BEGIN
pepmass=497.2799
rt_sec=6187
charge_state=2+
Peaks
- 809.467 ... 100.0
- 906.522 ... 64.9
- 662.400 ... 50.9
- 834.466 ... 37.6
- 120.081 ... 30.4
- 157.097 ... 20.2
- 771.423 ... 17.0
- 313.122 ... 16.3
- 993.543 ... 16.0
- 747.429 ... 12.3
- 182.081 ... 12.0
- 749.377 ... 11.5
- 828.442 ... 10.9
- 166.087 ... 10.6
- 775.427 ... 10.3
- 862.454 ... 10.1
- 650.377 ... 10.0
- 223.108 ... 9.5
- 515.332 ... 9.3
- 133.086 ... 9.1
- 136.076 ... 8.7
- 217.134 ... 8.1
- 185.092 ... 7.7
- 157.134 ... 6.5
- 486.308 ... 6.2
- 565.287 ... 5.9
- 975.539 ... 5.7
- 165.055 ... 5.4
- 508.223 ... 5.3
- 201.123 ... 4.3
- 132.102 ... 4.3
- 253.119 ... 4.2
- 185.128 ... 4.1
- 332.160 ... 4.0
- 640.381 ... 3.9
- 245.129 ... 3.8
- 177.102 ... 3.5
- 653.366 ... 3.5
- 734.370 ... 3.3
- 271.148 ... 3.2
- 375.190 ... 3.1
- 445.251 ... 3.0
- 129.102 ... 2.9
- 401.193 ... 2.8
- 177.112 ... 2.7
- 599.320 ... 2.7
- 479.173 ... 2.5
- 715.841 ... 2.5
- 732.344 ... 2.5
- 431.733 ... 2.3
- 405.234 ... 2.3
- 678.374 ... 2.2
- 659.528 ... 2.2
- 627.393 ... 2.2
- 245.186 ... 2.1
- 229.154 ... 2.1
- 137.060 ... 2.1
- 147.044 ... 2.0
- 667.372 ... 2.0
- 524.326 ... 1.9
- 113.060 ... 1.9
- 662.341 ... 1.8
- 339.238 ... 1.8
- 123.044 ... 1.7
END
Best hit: SPFFRNLL [secure]
Molecular formula: C48H72N12O11; Theoretical neutral mass: 992.5444 Da; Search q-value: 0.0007; Taxon: Homo sapiens; Stretches of unproven order: R5-N6
Annotated peaks: 132.102 (y1), 245.186 (y2), 515.332 (y4), 662.400 (y5), 809.467 (y6), 405.234 (y6(2+)), 906.522 (y7), 185.092 (b2), 332.160 (b3), 749.377 (b6), 375.190 (b6(2+)), 862.454 (b7), 431.733 (b7(2+)), 445.251 (y7-17(2+)), 732.344 (b6-17), 157.097 (a2), 834.466 (a7), 217.134 (internal-PF-28), 245.129 (internal-PF), 565.287 (internal-FFRN), 662.341 (internal-PFFRN), 775.427 (internal-PFFRNL), 120.081 (imm F)
Probable co-eluting peptide: KPLFPGMGF [z=2] - 166.087 (y1), 223.108 (y2), 339.238 (b3), 486.308 (b4), 508.223 (y5), 640.381 (b6), 771.423 (b7), 828.442 (b8)

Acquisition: The origin of the sample is Homo sapiens. Conditions of this sample: material: primary tumor tissue (colon); clinical group: colorectal adenocarcinoma; extract: HLA class I peptides (W6/32 immunoprecipitation). A protease was not used on the sample before the peptides were measured. Mass spectrometer used: Orbitrap Ascend.